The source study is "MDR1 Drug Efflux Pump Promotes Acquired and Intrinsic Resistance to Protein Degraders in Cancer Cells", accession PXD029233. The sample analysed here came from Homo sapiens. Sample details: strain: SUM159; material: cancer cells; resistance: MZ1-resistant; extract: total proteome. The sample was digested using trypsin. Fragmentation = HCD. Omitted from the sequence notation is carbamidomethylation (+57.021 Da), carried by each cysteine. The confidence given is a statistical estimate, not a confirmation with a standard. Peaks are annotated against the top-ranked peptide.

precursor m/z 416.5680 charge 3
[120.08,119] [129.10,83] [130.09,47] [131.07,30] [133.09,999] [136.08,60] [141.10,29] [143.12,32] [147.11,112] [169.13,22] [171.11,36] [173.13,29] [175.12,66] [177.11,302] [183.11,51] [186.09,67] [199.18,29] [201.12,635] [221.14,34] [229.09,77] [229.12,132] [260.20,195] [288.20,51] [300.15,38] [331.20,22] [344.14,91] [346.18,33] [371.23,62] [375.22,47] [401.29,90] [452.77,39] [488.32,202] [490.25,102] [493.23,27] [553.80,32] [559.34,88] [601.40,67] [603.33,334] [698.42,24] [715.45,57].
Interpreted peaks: 147.11 y1 +K, 260.20 y2 +L, 559.34 y5 +AVE, 493.23 b4, 129.10 y1-H2O, 130.09 y1-NH3, 371.23 y3-H2O, 346.18 b3-H2O, 136.08 Y immonium
First choice: YSLEPVAVELK (prob. 0.99)
Formula: C58H94N12O18 | Monoisotopic mass: 1246.6809 Da | Precursor mass error: +1.0 ppm | Intensity explained: 15% | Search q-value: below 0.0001 | Protein match: Phosphoglycerate kinase 1 (PGK1, P00558) | Observed mass: 1246.682 Da | Residues whose order the peaks leave open: Y1-E4, P5-V6, A7-E9